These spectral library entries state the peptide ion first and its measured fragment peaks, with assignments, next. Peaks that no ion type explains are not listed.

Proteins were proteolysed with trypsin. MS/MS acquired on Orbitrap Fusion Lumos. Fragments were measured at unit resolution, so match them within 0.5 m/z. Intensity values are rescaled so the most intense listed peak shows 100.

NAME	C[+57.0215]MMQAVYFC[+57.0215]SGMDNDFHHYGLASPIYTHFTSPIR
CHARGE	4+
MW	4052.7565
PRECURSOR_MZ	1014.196
(104.02 : 8) [imm. M]
(110.05 : 21) [imm. H]
(120.13 : 27) [imm. F]
(133.10 : 24) [a1]
(136.08 : 100) [imm. Y]
(175.12 : 21) [y1]
(264.11 : 44) [a2]
(292.04 : 83) [b2]
(385.28 : 19) [y3]
(423.08 : 46) [b3]
(424.12 : 13) [b3 iso1]
(429.54 : 33) [y7++]
(534.08 : 11) [b4-NH3]
(561.25 : 20) [y9++]
(573.28 : 54) [y5]
(605.20 : 14) [b5-NH3]
(622.24 : 25) [b5]
(720.28 : 41) [y6]
(825.38 : 19) [y21+++]
(857.47 : 30) [y7]
(980.51 : 8) [y17++]
(1104.62 : 6) [y9-NH3]
(1180.31 : 10) [y20++]
(1432.65 : 15) [y25++]
//
Match confidence: very high